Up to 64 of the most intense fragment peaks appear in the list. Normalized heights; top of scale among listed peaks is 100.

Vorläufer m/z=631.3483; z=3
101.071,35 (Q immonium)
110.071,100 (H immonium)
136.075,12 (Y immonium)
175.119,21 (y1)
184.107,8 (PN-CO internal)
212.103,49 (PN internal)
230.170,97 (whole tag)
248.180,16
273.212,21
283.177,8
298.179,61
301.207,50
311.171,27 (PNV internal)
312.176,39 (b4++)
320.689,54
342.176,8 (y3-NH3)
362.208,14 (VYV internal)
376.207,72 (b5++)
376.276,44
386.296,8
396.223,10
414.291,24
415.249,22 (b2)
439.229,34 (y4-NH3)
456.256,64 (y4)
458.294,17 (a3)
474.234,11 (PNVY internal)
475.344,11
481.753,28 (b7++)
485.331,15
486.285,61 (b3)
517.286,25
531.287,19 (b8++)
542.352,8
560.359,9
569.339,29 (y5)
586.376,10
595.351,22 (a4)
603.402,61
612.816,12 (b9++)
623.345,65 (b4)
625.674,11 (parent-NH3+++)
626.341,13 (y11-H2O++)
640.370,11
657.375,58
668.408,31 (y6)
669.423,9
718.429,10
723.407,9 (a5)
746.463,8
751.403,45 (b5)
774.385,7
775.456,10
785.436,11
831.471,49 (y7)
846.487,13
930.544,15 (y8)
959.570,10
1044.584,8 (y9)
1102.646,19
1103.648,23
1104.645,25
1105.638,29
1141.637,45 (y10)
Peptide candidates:
- (+229.16)-GQAHQPNVYVLPPSR, probability 99%
Precursor mass error: -1.9 ppm | Matched intensity: 62% | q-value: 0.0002 | Precursor neutral mass: 1891.023 Da | Residues the ladder does not order: G1-Q2, P12-S14

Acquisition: The sample was obtained from Canis lupus. Sample conditions: material: serum. Proteins were subjected to digestion with trypsin. MS used: Q Exactive.